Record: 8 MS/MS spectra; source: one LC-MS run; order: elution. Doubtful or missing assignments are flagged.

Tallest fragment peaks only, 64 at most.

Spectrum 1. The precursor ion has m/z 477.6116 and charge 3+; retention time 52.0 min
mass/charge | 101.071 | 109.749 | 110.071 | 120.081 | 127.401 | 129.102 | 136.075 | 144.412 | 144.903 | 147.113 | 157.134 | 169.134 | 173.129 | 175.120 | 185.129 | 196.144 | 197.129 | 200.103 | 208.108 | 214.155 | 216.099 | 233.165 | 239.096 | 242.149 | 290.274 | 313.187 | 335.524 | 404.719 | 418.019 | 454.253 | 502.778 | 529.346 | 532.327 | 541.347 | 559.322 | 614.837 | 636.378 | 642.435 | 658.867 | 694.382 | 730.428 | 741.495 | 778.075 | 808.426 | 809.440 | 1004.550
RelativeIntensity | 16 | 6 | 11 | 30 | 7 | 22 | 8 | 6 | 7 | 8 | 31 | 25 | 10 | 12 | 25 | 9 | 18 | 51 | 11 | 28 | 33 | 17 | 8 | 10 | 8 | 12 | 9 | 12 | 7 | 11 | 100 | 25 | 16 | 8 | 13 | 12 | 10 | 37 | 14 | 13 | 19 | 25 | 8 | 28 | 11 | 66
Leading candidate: IAQIPVGDKYLGR picked at isotope +1
Confidence: very strong
Order not fixed by the main ion series: G7-D8, K9-G12
Matched peaks: 502.778 (y9^2+), 1004.550 (y9), 200.103 (int(AQ)), 157.134 (a2), 214.155 (int(QI-CO)), 808.426 (y7), 185.129 (b2), 169.134 (int(PV-CO)), 197.129 (int(PV)), 101.071 (immonium Q), 658.867 (y12^2+), 559.322 (y10^2+), 614.837 (y11-NH3^2+), 404.719 (y7^2+), 313.187 (b3), 175.120 (y1), 454.253 (y8^2+), 636.378 (y5), 242.149 (int(QI)), 136.075 (immonium Y)

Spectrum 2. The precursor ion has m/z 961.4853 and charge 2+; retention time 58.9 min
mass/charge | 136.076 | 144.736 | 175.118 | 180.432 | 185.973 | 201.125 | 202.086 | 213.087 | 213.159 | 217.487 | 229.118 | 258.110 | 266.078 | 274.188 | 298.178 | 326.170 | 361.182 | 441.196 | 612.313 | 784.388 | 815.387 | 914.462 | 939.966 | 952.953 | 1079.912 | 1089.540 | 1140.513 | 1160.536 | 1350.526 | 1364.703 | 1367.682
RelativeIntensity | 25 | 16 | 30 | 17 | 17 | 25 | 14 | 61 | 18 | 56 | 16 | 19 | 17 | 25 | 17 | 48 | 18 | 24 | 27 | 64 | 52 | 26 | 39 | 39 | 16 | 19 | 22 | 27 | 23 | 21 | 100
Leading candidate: DIPDIPNLEVPEAEDVR picked at isotope +1
Confidence: very strong
Order not fixed by the main ion series: D1-I2, P6-E9, P11-D15
Matched peaks: 1367.682 (y12), 213.087 (int(PD)), 815.387 (y7), 326.170 (b3), 175.118 (y1), 914.462 (y8), 201.125 (a2), 274.188 (y2), 441.196 (b4), 1089.540 (b10-NH3), 298.178 (a3), 229.118 (b2)

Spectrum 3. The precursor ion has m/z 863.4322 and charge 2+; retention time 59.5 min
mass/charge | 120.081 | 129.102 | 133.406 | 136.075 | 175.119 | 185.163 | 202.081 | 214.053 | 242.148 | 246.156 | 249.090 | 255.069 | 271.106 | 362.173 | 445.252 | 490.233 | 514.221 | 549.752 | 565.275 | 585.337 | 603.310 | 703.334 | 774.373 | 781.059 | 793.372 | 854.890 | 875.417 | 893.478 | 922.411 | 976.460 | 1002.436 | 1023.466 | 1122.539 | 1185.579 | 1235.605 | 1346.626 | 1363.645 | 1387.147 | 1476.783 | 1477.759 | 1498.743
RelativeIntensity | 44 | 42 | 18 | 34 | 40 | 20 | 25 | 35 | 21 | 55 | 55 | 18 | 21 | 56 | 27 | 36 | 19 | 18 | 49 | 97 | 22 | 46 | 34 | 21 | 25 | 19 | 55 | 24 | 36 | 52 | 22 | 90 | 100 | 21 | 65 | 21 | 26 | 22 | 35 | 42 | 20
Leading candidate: TM[+15.9949]LQIVTELDGFDAR picked at isotope +1
Confidence: very strong
Order not fixed by the main ion series: T1-M2, L9-D10, G11-D13
Matched peaks: 1122.539 (y10), 1023.466 (y9), 1235.605 (y11), 362.173 (b3), 249.090 (b2), 246.156 (y2), 565.275 (y5), 120.081 (immonium F), 175.119 (y1), 490.233 (b4), 922.411 (y8), 1476.783 (y13), 793.372 (y7), 603.310 (b5), 242.148 (int(LQ))

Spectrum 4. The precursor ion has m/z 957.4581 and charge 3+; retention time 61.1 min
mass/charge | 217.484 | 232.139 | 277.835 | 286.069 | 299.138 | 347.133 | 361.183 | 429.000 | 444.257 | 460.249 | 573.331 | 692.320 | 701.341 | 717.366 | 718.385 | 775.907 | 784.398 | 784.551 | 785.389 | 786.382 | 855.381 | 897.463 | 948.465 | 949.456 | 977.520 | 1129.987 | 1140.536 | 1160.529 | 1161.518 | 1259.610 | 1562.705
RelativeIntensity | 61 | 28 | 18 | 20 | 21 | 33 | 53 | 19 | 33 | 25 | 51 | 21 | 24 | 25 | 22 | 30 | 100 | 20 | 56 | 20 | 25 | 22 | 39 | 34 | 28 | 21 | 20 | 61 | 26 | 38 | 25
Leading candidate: LSQTATFTAEGSISESVDEDEVLVEGR picked at isotope +1
Confidence: strong
Order not fixed by the main ion series: L1-I13, S14-S16, D18-V22, G26-R27
Matched peaks: 1160.529 (y10), 361.183 (y3), 573.331 (y5), 1259.610 (y11), 232.139 (y2), 1562.705 (y14), 460.249 (y4)

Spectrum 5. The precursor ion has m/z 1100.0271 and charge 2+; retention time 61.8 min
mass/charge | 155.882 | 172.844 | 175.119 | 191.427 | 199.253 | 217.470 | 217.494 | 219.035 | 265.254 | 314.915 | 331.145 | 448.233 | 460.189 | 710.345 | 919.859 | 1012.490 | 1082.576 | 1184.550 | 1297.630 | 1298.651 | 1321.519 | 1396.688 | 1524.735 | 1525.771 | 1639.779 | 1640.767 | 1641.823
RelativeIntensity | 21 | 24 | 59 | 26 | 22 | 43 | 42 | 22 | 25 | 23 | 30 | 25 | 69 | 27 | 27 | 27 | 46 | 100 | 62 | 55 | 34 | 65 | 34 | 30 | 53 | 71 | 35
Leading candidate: MAQEVDGAVLGDEFEGYVLR picked at isotope +1
Confidence: strong
Order not fixed by the main ion series: M1-Q3, G7-A8, G11-D12, E13-L19
Matched peaks: 1184.550 (y10), 460.189 (b4), 1396.688 (y12), 1297.630 (y11), 175.119 (y1), 1639.779 (y15), 1524.735 (y14), 331.145 (b3), 1012.490 (y8)

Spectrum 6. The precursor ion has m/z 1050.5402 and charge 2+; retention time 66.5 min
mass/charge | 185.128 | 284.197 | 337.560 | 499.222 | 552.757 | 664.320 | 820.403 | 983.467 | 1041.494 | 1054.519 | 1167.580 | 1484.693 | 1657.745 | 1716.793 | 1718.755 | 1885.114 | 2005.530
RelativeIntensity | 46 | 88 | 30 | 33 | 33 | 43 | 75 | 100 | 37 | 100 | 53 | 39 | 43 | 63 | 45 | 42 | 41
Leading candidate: LAVVFSDEALAYGVNMPFR picked at isotope +1
Confidence: strong
Order not fixed by the main ion series: L1-A2, F5-A9, G13-V14, N15-R19
Matched peaks: 983.467 (y8), 1054.519 (y9), 284.197 (b3), 820.403 (y7), 1716.793 (y15), 1167.580 (y10), 185.128 (b2), 664.320 (y5)

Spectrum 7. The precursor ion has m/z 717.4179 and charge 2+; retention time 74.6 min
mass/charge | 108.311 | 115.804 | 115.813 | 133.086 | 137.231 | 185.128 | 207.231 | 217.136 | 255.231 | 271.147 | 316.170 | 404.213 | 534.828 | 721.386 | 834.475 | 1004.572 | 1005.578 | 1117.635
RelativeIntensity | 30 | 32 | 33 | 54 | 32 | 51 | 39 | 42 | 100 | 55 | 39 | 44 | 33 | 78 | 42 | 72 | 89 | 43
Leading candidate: LAMIGILGFLAADK picked at isotope +1
Confidence: strong
Order not fixed by the main ion series: L1-A2, G5-I6, G8-L10, A11-K14
Matched peaks: 1005.578 (y10 13C), 721.386 (y7), 1004.572 (y10), 185.128 (b2), 404.213 (y4), 834.475 (y8), 316.170 (b3)

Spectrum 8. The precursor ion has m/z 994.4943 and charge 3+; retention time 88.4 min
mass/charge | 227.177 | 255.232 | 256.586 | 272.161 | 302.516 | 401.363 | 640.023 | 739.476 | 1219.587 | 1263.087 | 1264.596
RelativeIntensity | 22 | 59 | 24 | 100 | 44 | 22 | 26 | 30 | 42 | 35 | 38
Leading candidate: SALLASPDLQSYFAC[+57.0215]HANPMALFNTIK picked at isotope +1
Confidence: weak
Matched peaks: 272.161 (b3), 1219.587 (y21^2+), 1263.087 (y22^2+), 227.177 (int(LL))

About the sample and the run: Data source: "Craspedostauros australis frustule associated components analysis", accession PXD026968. Species: Craspedostauros australis. Urea/DTT frustule extract or anion-exchange purified FACs run on 6% SDS-PAGE, bands or gel pieces excised, in-gel trypsin digest; nanoLC C18 (30 or 90 min gradient) on Q Exactive HF, DDA. Digestion enzyme: trypsin. The instrument was Q Exactive HF.